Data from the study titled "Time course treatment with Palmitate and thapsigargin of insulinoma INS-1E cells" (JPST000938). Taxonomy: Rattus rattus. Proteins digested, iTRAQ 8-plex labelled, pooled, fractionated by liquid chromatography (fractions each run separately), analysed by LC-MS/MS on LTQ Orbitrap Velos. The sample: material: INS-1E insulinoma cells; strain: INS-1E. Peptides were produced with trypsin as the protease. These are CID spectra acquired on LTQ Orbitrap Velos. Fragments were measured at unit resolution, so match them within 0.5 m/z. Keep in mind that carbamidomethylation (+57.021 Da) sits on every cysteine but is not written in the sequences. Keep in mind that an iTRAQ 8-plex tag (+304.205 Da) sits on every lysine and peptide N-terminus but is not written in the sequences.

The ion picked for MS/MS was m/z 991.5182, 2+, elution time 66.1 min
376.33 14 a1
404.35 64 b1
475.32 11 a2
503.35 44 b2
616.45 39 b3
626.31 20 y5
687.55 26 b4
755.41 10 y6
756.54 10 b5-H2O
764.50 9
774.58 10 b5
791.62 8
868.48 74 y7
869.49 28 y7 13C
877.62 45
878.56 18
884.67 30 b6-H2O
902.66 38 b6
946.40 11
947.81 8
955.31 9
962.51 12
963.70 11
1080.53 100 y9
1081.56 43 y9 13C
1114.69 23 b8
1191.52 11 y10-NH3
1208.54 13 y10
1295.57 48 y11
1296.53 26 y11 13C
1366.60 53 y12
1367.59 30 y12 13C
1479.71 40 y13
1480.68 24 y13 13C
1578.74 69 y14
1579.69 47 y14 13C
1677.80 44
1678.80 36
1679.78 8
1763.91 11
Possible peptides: {"VVLASQPDLECGFSR": "confident"}
Mods: only the fixed ones
Formula: C79[13C]7H140N23[15N]O27S
Precursor mass error: -1.4 ppm
Matched intensity: 80%
Backbone bonds with an ion: 9 of 14
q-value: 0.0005
From protein: Cleavage and polyadenylation specificity factor subunit 2 (Cpsf2, A0A0G2KA08)
Position in protein: 343-357
Stretches of unproven order: P7-D8, C11-R15